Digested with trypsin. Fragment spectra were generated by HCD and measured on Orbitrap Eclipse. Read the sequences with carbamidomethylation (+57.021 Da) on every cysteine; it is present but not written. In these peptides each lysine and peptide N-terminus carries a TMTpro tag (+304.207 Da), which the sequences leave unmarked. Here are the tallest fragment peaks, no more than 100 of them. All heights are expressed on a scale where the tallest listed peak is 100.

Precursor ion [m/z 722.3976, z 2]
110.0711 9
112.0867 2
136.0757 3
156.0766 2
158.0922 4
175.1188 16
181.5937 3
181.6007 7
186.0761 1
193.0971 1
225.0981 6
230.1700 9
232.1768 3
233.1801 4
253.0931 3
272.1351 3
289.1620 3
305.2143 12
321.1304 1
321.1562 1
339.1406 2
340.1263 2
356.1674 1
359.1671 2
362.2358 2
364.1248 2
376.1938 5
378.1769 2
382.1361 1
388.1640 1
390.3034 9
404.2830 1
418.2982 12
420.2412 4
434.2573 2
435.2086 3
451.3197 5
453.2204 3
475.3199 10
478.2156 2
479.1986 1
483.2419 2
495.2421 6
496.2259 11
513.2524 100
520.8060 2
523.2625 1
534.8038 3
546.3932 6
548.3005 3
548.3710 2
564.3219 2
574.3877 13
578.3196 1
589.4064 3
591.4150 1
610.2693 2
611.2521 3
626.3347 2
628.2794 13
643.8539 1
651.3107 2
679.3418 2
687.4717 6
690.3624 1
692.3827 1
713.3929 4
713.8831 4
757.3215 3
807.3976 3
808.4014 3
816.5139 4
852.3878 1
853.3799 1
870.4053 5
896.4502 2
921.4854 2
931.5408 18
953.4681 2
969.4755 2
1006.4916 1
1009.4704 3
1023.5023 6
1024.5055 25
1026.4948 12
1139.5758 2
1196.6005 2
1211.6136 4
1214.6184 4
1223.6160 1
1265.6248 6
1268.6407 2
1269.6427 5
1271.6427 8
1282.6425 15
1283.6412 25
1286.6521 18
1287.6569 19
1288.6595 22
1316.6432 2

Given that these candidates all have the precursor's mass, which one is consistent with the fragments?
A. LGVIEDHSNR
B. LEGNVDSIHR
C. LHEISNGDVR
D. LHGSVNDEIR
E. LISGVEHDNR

Choose A, LGVIEDHSNR.

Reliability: almost certain, 99%
Ion assignments: 513.2524 y4 | 931.5408 b6 | 175.1188 y1 | 574.3877 b3 | 628.2794 y5 | 418.2982 b1 | 1026.4948 y9 | 305.2143 intact tag | 496.2259 y4-NH3 | 475.3199 b2 | 110.0711 imm(H) | 390.3034 a1 | 546.3932 a3 | 225.0981 internal HS | 687.4717 b4 | 495.2421 y4-H2O | 870.4053 y7 | 376.1938 y3 | 713.8831 prec-NH3^2+ | 713.3929 prec-H2O^2+ | 816.5139 b5 | 158.0922 y1-NH3 | 757.3215 y6 | 534.8038 b7^2+ | 1009.4704 y9-NH3 | 611.2521 y5-NH3 | 253.0931 internal DH | 272.1351 y2-NH3 | 289.1620 y2 | 969.4755 y8 | 339.1406 internal HSN | 359.1671 y3-NH3 | 112.0867 imm(R-NH3) | 626.3347 b9-H2O^2+ | 340.1263 internal DHS | 610.2693 y5-H2O | 364.1248 internal EDH-H2O | 578.3196 b8^2+ | 382.1361 internal EDH | 852.3878 y7-H2O | 321.1304 internal HSN-H2O | 853.3799 y7-NH3
Probable second peptide in the scan: DAGMQLQGYR, 2+, precursor 721.87. Ions: 523.2625 y4 | 548.3005 b3 | 679.3418 b4 | 807.3976 b5 | 1023.5023 y9